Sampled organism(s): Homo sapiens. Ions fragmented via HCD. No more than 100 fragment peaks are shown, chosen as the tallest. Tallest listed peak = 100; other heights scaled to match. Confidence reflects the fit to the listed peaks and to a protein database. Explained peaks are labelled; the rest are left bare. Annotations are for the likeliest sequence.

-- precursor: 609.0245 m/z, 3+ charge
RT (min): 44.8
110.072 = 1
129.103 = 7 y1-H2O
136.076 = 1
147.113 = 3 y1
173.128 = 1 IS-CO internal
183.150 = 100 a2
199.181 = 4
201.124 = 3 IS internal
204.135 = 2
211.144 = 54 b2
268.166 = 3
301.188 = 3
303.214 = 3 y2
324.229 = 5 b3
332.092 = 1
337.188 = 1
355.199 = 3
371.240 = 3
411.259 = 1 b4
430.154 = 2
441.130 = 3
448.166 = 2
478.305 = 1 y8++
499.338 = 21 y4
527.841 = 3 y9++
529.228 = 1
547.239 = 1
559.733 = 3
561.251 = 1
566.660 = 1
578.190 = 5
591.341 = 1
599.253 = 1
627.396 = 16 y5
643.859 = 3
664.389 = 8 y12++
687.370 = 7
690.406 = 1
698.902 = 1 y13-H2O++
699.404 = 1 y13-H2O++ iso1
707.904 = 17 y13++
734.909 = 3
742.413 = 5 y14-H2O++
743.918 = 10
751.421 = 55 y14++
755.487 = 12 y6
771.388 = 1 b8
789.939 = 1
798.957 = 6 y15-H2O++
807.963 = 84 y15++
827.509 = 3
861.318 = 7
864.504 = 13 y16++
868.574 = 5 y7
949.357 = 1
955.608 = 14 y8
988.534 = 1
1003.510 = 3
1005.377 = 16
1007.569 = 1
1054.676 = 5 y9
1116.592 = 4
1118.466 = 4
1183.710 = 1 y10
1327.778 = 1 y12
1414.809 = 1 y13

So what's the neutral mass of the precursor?
It comes to 1824.052 Da, via (m/z − 1.00728) × 3.

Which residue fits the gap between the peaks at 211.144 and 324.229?
gap=113.085; residue=leucine or isoleucine (L/I); residue mass=113.084

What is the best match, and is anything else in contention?
PIISSGSEVSLKQPVRK (confident)

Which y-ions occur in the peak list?
y1, y2, y4, y5, y6, y7, y8, y9, y10, y12, y13, y14, y15 and y16.

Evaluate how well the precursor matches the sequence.
Theoretical m/z 609.0229; mass error +2.6 ppm.

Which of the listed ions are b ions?
b2, b3, b4 and b8.